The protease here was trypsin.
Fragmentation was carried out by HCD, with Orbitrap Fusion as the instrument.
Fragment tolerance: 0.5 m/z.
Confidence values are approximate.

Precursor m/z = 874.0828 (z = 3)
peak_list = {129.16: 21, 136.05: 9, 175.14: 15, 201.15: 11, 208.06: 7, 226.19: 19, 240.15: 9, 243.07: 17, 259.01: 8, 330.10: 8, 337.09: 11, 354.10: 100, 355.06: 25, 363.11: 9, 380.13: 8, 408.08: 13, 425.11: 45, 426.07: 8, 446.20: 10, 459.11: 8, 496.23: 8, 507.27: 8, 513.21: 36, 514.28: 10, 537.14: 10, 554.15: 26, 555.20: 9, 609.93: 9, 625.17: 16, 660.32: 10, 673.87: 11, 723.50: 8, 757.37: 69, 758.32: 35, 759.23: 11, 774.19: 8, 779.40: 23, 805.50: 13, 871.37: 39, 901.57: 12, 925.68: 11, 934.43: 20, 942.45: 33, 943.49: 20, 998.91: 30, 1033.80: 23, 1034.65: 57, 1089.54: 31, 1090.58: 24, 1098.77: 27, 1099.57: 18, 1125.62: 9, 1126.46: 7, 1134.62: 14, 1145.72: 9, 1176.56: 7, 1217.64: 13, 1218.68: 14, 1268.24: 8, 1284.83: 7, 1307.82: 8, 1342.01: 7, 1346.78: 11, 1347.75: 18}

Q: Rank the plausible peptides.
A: (-17.03)-QNQAEAEEEYVEKFANPFPAAVR
How sure: confident
Competing matches: none in contention

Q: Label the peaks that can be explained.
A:
136.05,imm Y
175.14,y1
208.06,b2-H2O
337.09,b3-NH3
354.10,b3
355.06,b3 iso1
408.08,b4-NH3
425.11,b4
426.07,b4 iso1
496.23,y5-NH3
513.21,y5
514.28,y5 iso1
537.14,b5-NH3 or y14^3
554.15,b5
555.20,b5 iso1
625.17,b6
660.32,y6
673.87,y12^2
723.50,y13^2
757.37,y7
758.32,y7 iso1
871.37,y8
934.43,y16^2
942.45,y9
943.49,y9 iso1
998.91,y17^2
1033.80,y18^2
1089.54,y10
1090.58,y10 iso1
1098.77,y19^2
1217.64,y11
1346.78,y12